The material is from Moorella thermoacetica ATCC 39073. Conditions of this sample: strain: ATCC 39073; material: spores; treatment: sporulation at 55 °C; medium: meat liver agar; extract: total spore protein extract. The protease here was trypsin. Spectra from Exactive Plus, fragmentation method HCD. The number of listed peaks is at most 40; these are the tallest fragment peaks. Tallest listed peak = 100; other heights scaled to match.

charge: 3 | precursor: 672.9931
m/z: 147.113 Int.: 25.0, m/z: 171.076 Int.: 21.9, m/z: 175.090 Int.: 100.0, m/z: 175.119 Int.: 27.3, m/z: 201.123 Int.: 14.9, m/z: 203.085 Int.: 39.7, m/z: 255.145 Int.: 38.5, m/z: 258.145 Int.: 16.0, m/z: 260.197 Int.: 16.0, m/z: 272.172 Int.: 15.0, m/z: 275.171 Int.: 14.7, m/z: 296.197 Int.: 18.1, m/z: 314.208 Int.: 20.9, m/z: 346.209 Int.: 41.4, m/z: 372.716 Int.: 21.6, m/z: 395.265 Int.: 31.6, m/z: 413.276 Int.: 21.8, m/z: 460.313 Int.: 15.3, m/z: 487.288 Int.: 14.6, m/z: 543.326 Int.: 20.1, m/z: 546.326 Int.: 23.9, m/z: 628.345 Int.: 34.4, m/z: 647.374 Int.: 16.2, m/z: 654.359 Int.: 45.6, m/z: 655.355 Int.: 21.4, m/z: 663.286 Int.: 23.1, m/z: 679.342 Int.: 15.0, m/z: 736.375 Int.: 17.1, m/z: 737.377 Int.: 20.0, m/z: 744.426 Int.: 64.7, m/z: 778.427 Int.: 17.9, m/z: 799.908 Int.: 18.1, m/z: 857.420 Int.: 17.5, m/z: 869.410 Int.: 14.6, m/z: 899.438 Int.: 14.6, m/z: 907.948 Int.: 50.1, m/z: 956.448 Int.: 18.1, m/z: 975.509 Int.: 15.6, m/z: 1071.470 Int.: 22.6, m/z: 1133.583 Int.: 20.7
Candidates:
1. AMTDLQSHSTSNPTSIAQK [0.99]
Modifications: none
Chemical formula: C82H137N25O32S
Theoretical neutral mass: 2015.9582 Da
Error: -0.4 ppm
Matched intensity: 50%
Backbone bonds with an ion: 11 of 18
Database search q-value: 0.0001
Labelled peaks:
y1+: 147.11
a2+: 175.09
int(SI): 201.12
b2+: 203.09
y2-NH3+: 258.15
y2+: 275.17
y3+: 346.21
y7++: 372.72
y5+: 546.33
y6+: 647.37
y13++: 679.34
y7+: 744.43
y15++: 799.91
y16++: 857.42
y17-NH3++: 899.44
y17++: 907.95
y11+: 1133.58